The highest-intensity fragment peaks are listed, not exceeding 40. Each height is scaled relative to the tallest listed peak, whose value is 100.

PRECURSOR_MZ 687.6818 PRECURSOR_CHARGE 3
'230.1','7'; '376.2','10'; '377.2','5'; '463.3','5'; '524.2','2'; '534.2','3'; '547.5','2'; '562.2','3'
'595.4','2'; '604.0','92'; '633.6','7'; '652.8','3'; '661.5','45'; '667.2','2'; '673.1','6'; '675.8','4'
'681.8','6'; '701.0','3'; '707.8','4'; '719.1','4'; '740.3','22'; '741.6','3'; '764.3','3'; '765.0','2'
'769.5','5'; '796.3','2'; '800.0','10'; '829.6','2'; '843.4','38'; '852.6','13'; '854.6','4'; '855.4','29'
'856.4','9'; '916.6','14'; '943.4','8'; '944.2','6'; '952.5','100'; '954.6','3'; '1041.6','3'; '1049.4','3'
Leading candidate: unknown
Neutral mass: 2060.024 Da

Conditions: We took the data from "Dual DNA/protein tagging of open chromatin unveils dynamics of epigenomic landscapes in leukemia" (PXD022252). Sample organism: Homo sapiens. The study introduces iDAPT, a combined transposase/peroxidase method that tags DNA and proteins at accessible chromatin, and uses iDAPT-MS to identify proteins bound to open chromatin. It was applied to human leukemia cell lines, including granulocytic differentiation of acute promyelocytic leukemia cells. Conditions are multiplexed by TMT labelling within each run. Proteins were digested with trypsin. Instrument = LTQ Orbitrap; fragmentation = CID. Fragment tolerance: 0.5 m/z.